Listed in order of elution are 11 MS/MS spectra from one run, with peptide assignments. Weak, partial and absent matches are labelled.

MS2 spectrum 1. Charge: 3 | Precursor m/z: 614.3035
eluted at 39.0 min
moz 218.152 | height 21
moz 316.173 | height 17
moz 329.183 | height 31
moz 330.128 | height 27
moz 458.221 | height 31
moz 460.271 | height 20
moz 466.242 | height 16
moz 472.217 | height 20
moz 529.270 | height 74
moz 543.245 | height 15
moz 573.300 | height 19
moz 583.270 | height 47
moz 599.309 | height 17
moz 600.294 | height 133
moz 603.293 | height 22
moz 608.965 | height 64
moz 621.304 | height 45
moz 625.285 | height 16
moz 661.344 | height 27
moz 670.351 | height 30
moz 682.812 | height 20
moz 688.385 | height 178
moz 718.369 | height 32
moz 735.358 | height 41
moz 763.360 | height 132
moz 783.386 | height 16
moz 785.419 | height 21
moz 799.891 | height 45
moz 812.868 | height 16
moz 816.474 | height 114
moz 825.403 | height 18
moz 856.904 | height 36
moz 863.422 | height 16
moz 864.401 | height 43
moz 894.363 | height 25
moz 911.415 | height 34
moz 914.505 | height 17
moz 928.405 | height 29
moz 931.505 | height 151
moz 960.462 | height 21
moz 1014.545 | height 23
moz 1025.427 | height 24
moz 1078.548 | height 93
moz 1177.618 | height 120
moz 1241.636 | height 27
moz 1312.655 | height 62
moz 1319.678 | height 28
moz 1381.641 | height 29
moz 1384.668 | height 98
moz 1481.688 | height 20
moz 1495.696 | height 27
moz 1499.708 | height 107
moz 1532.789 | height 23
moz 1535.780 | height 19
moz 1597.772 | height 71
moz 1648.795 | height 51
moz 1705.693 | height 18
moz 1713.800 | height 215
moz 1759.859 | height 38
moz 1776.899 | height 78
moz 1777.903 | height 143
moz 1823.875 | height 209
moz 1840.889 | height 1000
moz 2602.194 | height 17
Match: KDVDAAYM(ox)S(fo)KVELEAK
P(correct): 75%
Not ruled out: KDVDAAYM(ox)SK(fo)VELEAK 10%
Measured neutral mass: 1839.889 Da
Labelled peaks (first sequence): [(218.152, "y2"), (460.271, "y4"), (688.385, "y6"), (816.474, "y7"), (931.505, "y8"), (1078.548, "y9"), (621.304, "y10(2+)"), (1312.655, "y11"), (1597.772, "y14"), (856.904, "y15(2+)"), (458.221, "b4"), (529.270, "b5"), (600.294, "b6"), (763.360, "b7"), (1025.427, "b9"), (1381.641, "b12"), (329.183, "y3-18"), (1014.545, "y9-64"), (1319.678, "y12-64"), (1481.688, "y13-17"), (1648.795, "y15-64"), (583.270, "b6-17"), (682.812, "b12-17(2+)"), (1840.889, "p"), (330.128, "int(DVD)")]

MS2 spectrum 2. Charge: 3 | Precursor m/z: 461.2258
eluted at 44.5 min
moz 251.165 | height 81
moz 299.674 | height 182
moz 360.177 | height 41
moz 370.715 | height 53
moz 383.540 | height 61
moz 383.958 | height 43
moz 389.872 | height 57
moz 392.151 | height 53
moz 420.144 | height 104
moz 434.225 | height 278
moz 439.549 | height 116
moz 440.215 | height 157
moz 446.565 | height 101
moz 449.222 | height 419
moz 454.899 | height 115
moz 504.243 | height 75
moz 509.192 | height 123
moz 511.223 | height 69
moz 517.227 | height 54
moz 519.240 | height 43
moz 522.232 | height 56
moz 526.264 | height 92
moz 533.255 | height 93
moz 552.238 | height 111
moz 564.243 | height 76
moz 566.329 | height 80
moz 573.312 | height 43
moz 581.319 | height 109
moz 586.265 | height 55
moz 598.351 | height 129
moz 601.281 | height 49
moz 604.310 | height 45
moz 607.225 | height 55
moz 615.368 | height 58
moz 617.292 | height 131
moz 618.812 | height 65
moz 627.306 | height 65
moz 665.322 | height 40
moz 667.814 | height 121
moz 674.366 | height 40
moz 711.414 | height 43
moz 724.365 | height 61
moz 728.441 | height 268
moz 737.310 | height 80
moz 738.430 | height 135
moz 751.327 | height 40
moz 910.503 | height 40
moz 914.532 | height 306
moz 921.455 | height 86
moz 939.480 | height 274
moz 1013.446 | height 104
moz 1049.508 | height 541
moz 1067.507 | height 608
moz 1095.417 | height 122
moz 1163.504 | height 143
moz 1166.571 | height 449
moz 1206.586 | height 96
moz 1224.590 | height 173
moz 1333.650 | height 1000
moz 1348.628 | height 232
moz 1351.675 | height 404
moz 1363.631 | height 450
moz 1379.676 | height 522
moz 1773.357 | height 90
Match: QSVEADINGLRR with an aluminium ion in place of three protons (+23.958 Da) (unlocalised)
P(correct): 90%
Measured neutral mass: 1380.656 Da
Labelled peaks: [(251.165, "y4(2+)"), (615.368, "y5"), (728.441, "y6"), (1067.507, "y9"), (1166.571, "y10"), (627.306, "y11(2+)"), (598.351, "y5-17"), (299.674, "y5-17(2+)"), (711.414, "y6-17"), (1049.508, "y9-18")]

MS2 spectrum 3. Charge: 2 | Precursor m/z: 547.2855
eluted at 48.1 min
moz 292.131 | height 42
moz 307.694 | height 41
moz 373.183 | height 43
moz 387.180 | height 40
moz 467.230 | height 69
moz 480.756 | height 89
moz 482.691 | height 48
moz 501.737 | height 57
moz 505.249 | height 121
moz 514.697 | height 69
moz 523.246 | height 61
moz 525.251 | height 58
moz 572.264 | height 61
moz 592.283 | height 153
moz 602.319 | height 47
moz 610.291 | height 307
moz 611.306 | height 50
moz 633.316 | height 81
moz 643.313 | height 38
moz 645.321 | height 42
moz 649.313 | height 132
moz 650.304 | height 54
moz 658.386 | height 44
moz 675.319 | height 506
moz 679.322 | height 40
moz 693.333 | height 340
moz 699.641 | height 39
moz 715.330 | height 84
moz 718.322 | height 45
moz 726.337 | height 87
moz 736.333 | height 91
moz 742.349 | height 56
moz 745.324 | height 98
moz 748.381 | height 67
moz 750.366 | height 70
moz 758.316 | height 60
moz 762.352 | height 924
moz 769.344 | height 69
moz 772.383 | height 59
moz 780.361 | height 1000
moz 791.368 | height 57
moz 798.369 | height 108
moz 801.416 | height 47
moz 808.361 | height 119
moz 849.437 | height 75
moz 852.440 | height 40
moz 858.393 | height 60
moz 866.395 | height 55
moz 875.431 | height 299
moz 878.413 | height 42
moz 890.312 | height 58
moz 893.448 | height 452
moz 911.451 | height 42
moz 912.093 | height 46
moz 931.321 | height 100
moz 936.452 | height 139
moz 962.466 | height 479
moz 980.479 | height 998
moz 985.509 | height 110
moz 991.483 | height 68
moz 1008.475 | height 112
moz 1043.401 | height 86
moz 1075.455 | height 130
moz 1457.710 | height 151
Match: no reliable match
Measured neutral mass: 1092.556 Da

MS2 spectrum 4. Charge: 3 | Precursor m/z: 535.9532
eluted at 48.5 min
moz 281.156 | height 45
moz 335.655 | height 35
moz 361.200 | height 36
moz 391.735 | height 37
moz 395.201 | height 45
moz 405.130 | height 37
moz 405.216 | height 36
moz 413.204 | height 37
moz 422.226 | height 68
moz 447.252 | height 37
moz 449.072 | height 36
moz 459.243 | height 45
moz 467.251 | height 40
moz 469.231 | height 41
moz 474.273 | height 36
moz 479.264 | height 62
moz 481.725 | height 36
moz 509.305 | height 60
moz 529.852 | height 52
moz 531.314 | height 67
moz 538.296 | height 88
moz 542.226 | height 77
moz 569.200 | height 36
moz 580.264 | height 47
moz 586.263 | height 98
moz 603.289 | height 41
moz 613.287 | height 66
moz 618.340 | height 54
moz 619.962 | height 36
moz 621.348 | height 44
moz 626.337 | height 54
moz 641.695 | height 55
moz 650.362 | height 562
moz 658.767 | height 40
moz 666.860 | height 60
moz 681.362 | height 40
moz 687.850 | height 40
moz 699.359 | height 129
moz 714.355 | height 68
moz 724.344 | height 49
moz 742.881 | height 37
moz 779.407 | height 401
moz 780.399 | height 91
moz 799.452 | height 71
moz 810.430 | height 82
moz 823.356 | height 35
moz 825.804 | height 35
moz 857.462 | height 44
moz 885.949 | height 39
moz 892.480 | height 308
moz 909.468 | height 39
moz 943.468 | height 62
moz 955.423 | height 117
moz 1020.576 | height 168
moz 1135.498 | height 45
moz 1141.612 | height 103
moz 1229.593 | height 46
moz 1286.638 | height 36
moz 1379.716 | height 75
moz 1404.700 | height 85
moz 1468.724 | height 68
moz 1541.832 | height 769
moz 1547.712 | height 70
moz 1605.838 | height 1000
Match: unassigned
Measured neutral mass: 1604.838 Da

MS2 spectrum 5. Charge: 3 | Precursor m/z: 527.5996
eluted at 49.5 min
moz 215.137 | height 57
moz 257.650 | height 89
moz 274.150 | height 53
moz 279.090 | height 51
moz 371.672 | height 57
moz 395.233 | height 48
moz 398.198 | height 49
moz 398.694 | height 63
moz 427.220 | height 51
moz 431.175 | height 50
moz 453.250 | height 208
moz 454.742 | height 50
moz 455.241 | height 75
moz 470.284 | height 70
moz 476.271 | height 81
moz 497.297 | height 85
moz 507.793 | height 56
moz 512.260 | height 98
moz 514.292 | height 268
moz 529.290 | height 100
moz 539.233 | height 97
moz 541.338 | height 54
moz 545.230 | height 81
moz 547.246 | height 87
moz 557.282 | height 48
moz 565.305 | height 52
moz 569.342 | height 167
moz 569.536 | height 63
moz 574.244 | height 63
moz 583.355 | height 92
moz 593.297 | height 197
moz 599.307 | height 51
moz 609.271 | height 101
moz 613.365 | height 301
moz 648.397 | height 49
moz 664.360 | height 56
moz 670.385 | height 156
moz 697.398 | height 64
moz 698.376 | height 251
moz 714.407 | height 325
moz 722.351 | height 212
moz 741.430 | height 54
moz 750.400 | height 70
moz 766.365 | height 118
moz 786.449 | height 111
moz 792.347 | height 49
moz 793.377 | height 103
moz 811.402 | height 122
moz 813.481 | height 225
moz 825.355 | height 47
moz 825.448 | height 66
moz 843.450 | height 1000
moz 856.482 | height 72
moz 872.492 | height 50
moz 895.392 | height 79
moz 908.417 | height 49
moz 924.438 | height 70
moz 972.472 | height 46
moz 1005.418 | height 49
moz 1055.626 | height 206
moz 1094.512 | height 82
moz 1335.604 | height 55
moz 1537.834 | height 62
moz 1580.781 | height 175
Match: VRALEEANADLEVK, carrying an aluminium ion in place of three protons (+23.958 Da) at an undetermined site
P(correct): 40%
Measured neutral mass: 1579.777 Da
Labelled peaks: [(593.297, "b5"), (793.377, "b7"), (547.246, "b10(2+)"), (1335.604, "b12"), (565.305, "a5"), (1580.781, "p")]

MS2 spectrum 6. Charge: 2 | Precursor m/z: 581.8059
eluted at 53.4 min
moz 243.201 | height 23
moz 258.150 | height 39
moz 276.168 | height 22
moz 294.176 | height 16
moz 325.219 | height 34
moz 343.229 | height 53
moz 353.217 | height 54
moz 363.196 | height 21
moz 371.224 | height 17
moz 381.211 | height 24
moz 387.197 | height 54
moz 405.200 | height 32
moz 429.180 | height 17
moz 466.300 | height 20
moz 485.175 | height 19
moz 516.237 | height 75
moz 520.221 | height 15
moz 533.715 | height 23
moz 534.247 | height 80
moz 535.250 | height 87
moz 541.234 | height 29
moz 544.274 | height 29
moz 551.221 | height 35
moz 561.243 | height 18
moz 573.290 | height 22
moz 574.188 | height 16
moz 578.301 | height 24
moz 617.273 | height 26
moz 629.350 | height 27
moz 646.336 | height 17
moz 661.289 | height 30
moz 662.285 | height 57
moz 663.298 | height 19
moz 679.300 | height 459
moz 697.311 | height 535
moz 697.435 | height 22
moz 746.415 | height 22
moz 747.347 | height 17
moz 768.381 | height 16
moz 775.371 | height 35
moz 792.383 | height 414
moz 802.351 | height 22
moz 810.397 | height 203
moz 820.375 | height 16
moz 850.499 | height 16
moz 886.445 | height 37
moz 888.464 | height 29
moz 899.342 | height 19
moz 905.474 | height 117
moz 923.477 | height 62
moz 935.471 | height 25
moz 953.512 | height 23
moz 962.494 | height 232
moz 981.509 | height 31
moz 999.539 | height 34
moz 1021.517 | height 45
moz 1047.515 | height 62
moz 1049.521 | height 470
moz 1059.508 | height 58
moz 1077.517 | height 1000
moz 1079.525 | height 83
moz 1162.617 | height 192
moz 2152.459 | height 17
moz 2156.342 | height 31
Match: unassigned
Measured neutral mass: 1161.597 Da

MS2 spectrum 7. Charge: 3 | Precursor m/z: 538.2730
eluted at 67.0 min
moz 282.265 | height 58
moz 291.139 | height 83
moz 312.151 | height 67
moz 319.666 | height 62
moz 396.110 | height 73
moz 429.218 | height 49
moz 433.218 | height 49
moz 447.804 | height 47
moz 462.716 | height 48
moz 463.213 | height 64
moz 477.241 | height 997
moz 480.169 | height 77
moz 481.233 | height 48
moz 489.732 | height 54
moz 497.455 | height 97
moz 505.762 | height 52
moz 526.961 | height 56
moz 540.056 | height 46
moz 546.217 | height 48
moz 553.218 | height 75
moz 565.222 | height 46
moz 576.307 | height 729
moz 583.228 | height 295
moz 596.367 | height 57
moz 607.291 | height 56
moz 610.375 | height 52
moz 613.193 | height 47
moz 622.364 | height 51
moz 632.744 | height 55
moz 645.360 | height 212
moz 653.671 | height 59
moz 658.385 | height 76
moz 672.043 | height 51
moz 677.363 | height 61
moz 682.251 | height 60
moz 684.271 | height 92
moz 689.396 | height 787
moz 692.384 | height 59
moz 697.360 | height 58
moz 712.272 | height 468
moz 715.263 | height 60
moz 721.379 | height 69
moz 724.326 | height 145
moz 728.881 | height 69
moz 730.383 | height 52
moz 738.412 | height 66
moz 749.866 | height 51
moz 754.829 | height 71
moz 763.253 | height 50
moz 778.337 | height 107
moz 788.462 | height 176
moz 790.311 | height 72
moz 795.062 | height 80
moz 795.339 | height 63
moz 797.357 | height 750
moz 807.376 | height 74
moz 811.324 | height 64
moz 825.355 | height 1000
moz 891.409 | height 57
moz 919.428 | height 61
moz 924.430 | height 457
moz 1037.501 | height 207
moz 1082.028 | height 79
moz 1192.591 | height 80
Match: KSDIDEIVLVGGSTR with an aluminium ion in place of three protons (+23.958 Da); the site is not settled
P(correct): 40%
Measured neutral mass: 1611.797 Da
Labelled peaks: [(477.241, "y5"), (576.307, "y6"), (689.396, "y7"), (788.462, "y8"), (583.228, "b5"), (712.272, "b6"), (825.355, "b7"), (924.430, "b8"), (462.716, "b8(2+)"), (1037.501, "b9"), (565.222, "b5-18"), (797.357, "a7")]

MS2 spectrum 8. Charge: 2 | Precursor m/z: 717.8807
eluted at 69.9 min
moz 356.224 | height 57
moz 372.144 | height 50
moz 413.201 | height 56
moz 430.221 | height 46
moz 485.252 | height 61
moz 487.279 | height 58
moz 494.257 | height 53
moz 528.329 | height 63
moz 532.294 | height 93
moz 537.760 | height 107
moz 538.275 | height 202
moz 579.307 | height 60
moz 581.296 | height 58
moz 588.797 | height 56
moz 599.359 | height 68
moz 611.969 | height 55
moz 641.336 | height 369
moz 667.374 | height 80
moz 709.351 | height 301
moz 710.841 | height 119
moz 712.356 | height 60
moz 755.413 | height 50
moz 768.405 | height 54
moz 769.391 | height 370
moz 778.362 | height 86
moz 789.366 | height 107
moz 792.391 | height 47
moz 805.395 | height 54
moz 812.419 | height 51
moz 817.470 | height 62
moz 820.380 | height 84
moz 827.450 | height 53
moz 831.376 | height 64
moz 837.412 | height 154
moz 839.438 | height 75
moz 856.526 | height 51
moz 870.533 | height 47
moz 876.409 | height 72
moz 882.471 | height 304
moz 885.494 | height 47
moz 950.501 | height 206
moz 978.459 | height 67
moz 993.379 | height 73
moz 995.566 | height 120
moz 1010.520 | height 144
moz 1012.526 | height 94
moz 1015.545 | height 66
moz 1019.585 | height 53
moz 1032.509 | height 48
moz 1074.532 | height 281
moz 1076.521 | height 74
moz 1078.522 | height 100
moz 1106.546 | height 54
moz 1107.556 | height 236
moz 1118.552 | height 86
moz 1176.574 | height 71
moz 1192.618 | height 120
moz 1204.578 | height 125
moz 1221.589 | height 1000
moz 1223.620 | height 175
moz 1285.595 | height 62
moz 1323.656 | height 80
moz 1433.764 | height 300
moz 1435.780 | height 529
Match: LEIELQSQLSM(ox)K
P(correct): 85%
Mods: oxidation on M11
Elemental formula: C61H107N15O22S
Measured neutral mass: 1433.747 Da
Labelled peaks: [(494.257, "y4"), (709.351, "y6"), (837.412, "y7"), (950.501, "y8"), (1192.618, "y10"), (356.224, "b3"), (485.252, "b4"), (820.380, "y7-17")]

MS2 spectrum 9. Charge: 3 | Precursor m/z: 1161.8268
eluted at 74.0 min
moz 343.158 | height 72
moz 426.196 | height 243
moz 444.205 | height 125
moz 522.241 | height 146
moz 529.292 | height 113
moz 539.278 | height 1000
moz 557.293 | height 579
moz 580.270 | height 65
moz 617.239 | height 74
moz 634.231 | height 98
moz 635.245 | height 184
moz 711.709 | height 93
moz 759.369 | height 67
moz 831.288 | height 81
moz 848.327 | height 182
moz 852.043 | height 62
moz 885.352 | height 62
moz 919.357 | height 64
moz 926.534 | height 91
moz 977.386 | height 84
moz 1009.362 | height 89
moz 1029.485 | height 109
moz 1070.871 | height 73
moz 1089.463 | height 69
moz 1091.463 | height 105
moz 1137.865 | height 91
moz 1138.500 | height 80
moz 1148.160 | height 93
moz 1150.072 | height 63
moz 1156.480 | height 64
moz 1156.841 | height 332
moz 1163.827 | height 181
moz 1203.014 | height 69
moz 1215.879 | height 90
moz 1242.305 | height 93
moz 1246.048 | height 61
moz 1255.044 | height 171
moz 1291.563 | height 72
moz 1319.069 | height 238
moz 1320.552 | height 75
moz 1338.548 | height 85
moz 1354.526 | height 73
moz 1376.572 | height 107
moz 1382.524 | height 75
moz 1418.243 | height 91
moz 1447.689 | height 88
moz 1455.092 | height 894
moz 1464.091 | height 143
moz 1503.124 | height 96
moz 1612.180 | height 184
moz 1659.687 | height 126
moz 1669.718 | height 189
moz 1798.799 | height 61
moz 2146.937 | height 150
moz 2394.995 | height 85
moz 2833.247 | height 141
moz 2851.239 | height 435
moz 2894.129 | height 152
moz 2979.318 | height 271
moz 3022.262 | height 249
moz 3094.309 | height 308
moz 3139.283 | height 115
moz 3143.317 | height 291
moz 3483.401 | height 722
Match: DNLTLW(ox)TSDM(ox)QGDGEEQNKEALQDVEDENQ
P(correct): 40%
Measured neutral mass: 3482.459 Da
Labelled peaks: [(634.231, "y5"), (848.327, "y7"), (1089.463, "y9"), (1464.091, "y25(2+)"), (343.158, "b3"), (444.205, "b4"), (557.293, "b5"), (759.369, "b6"), (2394.995, "b21"), (3094.309, "b27"), (1612.180, "b28(2+)"), (1354.526, "y24-17(2+)"), (1455.092, "y25-18(2+)"), (3022.262, "y26-18"), (426.196, "b4-18"), (539.278, "b5-18"), (1320.552, "b11-17"), (1376.572, "b12-18")]

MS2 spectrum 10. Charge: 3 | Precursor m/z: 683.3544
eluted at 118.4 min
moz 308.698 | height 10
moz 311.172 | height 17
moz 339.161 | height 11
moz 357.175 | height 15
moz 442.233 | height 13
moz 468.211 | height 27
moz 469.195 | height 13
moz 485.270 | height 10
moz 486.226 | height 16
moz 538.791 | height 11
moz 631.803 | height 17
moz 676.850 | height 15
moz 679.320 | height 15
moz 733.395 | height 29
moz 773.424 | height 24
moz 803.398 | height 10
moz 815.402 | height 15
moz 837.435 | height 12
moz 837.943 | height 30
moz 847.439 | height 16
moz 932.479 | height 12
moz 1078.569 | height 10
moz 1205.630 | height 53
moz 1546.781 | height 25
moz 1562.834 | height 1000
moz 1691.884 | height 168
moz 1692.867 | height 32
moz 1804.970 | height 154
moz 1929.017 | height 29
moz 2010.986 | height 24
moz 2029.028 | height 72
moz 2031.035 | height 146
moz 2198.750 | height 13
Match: QN(deam)LEPLFEQYINNLRR
P(correct): 80%
Not ruled out: Q(deam)NLEPLFEQYINNLRR 5%
Measured neutral mass: 2047.041 Da
Labelled peaks (first sequence): [(538.791, "y8(2+)"), (1205.630, "y9"), (676.850, "y10(2+)"), (733.395, "y11(2+)"), (1562.834, "y12"), (1691.884, "y13"), (1804.970, "y14"), (357.175, "b3"), (486.226, "b4"), (773.424, "y12-17(2+)"), (837.435, "y13-18(2+)"), (837.943, "y13-17(2+)"), (339.161, "b3-18"), (468.211, "b4-18"), (469.195, "b4-17"), (679.320, "b6-17")]

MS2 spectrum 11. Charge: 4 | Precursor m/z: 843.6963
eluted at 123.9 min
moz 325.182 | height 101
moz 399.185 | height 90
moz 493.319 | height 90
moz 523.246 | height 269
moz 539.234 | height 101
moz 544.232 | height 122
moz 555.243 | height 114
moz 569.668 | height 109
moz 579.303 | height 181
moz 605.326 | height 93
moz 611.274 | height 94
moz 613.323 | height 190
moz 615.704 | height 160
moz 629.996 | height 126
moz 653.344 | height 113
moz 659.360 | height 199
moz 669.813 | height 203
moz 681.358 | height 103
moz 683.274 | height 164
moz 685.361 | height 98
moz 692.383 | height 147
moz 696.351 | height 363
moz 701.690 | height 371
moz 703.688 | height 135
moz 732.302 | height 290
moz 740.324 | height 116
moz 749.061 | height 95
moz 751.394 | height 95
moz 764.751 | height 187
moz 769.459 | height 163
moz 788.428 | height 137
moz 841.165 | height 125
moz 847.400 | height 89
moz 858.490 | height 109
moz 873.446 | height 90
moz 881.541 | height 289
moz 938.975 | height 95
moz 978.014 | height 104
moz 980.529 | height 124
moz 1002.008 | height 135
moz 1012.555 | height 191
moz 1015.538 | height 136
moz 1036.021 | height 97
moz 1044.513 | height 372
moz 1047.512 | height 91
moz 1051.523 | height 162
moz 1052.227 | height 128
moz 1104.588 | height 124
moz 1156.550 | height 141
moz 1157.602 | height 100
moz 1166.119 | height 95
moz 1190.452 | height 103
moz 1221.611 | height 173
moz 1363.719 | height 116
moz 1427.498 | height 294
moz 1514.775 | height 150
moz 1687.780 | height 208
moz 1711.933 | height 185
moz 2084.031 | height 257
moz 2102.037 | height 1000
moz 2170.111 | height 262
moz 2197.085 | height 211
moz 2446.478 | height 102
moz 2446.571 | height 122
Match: VADKIQLINNM(diox)LDKVNEMIIGGGM(ox)AFTFLK
P(correct): 25%
Not ruled out: VADKIQLINNMLDKVNEM(diox)IIGGGM(ox)AFTFLK 10%
Measured neutral mass: 3370.756 Da
Labelled peaks (first sequence): [(873.446, "y7"), (1044.513, "y10"), (1157.602, "y11"), (579.303, "y11(2+)"), (881.541, "b8"), (2102.037, "b18"), (1051.523, "b18(2+)"), (1221.611, "b22(2+)"), (2084.031, "b18-18"), (2197.085, "b19-18")]

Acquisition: Organism: Homo sapiens. Biopsies lysed in HEN buffer with NBF-Cl; persulfidated proteins enriched (dimedone-based switch) or total proteome after methanol/chloroform precipitation; trypsin digestion, HLB desalting; nanoLC C18 gradient, timsTOF Pro 2 PASEF DDA; PEAKS Online. Recorded for this sample: material: esophageal biopsy. The protease here was trypsin. Source instrument: timsTOF Pro 2.